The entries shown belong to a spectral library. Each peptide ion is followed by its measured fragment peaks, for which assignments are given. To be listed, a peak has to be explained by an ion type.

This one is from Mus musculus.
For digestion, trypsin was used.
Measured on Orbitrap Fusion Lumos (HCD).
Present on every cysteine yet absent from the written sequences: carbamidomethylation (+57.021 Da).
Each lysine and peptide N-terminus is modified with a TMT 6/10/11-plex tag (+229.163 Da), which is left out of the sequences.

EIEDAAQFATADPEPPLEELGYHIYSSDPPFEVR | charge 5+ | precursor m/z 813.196
120.081 16 imm F
136.076 4 imm Y
173.092 3 int. AT
175.119 3 y1
199.108 4 int. PE-CO
200.103 3 int. AQ
227.103 8 int. PE
274.188 7 y2
288.119 4 int. TAD
359.213 3 b1
372.706 4 y6 2+
437.240 4 int. EPPL
472.297 4 b2
566.283 3 int. PPLEE
601.340 4 b3
647.352 9 y5
716.367 33 b4
727.379 5 y6-NH3
744.404 100 y6
787.404 38 b5
858.441 26 b6
958.505 4 a7
986.500 31 b7
1033.495 5 y9
1133.568 5 b8
1173.076 4 y20 2+
1173.577 7 y20 2+ isotope
1196.558 11 y10
1204.605 3 b9
1309.643 4 y11
1446.701 2 y12
1447.702 3 y12 isotope
1491.717 3 b12
1602.751 7 y28 2+
Conf.: near certain

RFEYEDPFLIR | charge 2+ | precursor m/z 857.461
120.081 12 imm F
136.076 9 imm Y
175.119 21 y1
217.134 5 int. PF-CO
230.170 18 tag ion
245.128 9 int. PF
271.177 3 y2-NH3
358.212 12 int. PFL
384.260 3 y3-NH3
386.271 4 b1
535.261 17 b6 2+
583.787 9 b7 2+
628.382 7 y5-NH3
645.359 5 b3-NH3
645.408 100 y5
657.323 4 b8 2+
662.382 4 b3
808.420 3 b4-NH3
848.949 10 precursor-NH3 2+
926.493 4 a5
937.462 4 b5-NH3
954.487 12 b5
1052.488 23 b6-NH3
1069.514 69 b6
1285.638 4 a8
1313.637 4 b8
1328.650 4 y10
Conf.: near certain

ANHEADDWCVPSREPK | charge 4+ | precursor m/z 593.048
159.092 21 imm W
230.170 19 tag ion
267.653 4 b3-H2O 2+
268.145 7 b3-NH3 2+
276.658 48 b3 2+
301.207 13 b1
332.667 5 b4-NH3 2+
341.180 51 b4 2+
376.276 10 y1
376.698 13 b5 2+
387.256 11 a2
415.250 100 b2
434.212 16 b6 2+
463.269 8 y6-NH3 2+
471.782 45 y6 2+
473.328 33 y2
482.720 6 b7-H2O 2+
483.213 5 b7-NH3 2+
491.725 33 b7 2+
521.317 21 y7 2+
524.314 25 a3
535.283 7 b3-NH3
552.309 53 b3
584.361 6 y3-H2O
588.546 7 precursor-H2O 4+
601.332 50 y8 2+
602.371 7 y3
681.351 7 b4
694.371 77 y9 2+
741.446 4 y4-NH3
751.884 40 y10 2+
809.398 39 y11 2+
828.477 4 y5-NH3
835.912 5 y12-H2O 2+
844.916 73 y12 2+
867.416 4 b6
900.431 6 y13-H2O 2+
909.438 14 y13 2+
925.529 26 y6-NH3
942.556 28 y6
982.442 16 b7
1041.627 6 y7
1201.654 5 y8
Conf.: near certain

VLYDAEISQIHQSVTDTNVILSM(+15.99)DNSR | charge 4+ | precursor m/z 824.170
201.087 11 int. AE
230.170 22 tag ion
298.103 17 int. DAE-H2O
316.114 29 int. DAE
329.238 19 b1
376.194 25 y3
429.198 11 int. DAEI
442.322 15 b2
491.220 15 y4
574.258 11 y5-CH4SO
605.386 13 b3
638.256 11 y5
661.290 68 y6-CH4SO
720.413 52 b4
725.288 58 y6
749.909 21 b11 2+
774.374 100 y7-CH4SO
791.449 35 b5
813.938 33 b12 2+
838.372 62 y7
848.448 27 b13-H2O 2+
857.453 29 b13 2+
887.458 58 y8-CH4SO
897.982 29 b14-H2O 2+
906.988 14 b14 2+
920.492 92 b6
948.505 13 b15-H2O 2+
949.007 17 b15-NH3 2+
951.455 37 y8
1015.025 31 b16 2+
1033.577 27 b7
1056.542 15 b17-H2O 2+
1057.044 22 b17-NH3 2+
1100.563 11 y10-CH4SO
1114.065 16 b18-NH3 2+
1120.608 14 b8
1122.570 29 b18 2+
1123.071 53 b18 2+ isotope
1230.656 15 b9-H2O
1248.666 24 b9
1361.749 40 b10
Conf.: near certain

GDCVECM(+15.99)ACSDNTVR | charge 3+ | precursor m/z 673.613
133.043 21 imm C(cam)
175.119 18 y1
230.170 12 tag ion
257.161 3 y2-NH3
274.188 6 y2
308.074 5 int. CM(+15.99)
375.236 6 y3
379.111 3 int. CM(+15.99)A
402.219 25 b2
430.195 5 int. DNTV
472.251 6 y4-NH3
489.278 36 y4
534.255 18 a3
562.249 100 b3
604.305 15 y5
633.323 38 a4
661.318 69 b4
691.337 53 y6
762.365 21 a5
790.360 89 b5
833.357 4 y7-H2O
834.342 6 y7-NH3
851.367 70 y7
904.389 6 y8-H2O
905.379 4 y8-NH3
922.403 92 y8
932.385 12 b6-H2O
950.391 25 b6
1005.440 26 y9-CH4SO
1033.428 6 b7-CH4SO
1069.439 7 y9
1097.426 6 b7
1104.464 3 b8-CH4SO
1165.471 20 y10-CH4SO
1229.472 3 y10
1294.515 7 y11-CH4SO
Conf.: near certain

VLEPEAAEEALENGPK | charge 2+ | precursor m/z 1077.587
227.103 8 int. EP
230.170 95 tag ion
298.139 7 int. PEA
301.244 41 a1
329.239 73 b1
369.177 5 int. PEAA
376.276 21 y1
414.328 9 a2
442.323 54 b2
473.328 41 y2
498.219 5 int. PEAAE
530.350 47 y3
543.370 31 a3
571.365 100 b3
627.263 6 int. PEAAEE
627.365 8 y4-NH3
644.393 38 y4
755.425 6 y5-H2O
769.466 6 a5
773.435 21 y5
797.461 23 b5
840.502 7 a6
868.498 18 b6
886.519 17 y6
911.542 5 a7
939.535 16 b7
957.556 18 y7
1068.580 27 b8
1086.601 13 y8
1169.624 5 a9
1197.619 28 b9
1215.642 12 y9
1268.658 22 b10
1286.676 12 y10
1357.715 10 y11
1381.741 12 b11
1510.782 13 b12
1565.800 5 y13-H2O
1566.785 12 y13-NH3
1583.809 48 y13
1624.823 8 b13
1712.847 7 y14
1825.940 7 y15
Conf.: near certain